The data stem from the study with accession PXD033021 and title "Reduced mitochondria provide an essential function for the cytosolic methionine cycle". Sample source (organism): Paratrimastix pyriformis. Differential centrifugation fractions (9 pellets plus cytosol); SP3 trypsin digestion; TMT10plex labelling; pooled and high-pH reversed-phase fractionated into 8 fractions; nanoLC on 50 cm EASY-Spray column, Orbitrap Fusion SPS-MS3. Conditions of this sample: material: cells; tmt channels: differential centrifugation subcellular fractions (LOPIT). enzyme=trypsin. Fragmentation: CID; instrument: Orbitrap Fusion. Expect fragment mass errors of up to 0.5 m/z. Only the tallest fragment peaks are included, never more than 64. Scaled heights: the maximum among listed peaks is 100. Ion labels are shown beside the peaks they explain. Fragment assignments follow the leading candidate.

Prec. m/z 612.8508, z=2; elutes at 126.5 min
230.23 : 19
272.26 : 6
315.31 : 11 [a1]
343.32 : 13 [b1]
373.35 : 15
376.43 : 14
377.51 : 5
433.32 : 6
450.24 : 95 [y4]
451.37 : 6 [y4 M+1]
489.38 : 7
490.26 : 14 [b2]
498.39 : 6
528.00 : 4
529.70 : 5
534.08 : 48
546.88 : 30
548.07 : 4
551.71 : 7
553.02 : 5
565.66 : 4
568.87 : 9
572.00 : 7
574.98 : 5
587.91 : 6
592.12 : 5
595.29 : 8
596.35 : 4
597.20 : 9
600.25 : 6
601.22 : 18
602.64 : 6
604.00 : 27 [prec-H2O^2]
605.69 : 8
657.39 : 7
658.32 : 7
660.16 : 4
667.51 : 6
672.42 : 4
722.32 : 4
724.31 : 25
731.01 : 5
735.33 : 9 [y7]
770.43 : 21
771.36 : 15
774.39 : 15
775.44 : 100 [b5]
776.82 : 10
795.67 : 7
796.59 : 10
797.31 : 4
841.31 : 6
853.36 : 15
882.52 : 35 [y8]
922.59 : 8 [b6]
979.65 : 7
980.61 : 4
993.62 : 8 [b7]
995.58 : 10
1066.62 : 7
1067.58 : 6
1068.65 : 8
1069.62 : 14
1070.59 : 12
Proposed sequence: [TMT6plex]-IFGIDFAGR, 0.99
Molecular formula: C55[13C]4H90N13[15N]O14
Matched intensity: 39%
Bond coverage: 5 of 8
Protein: tRNA-splicing endonuclease positive effector (PAPYR_8138, A0ABQ8UFV7)
Position in protein: 1241-1249
Protein's organism: Paratrimastix pyriformis
Stretches of unproven order: G3-D5, G8-R9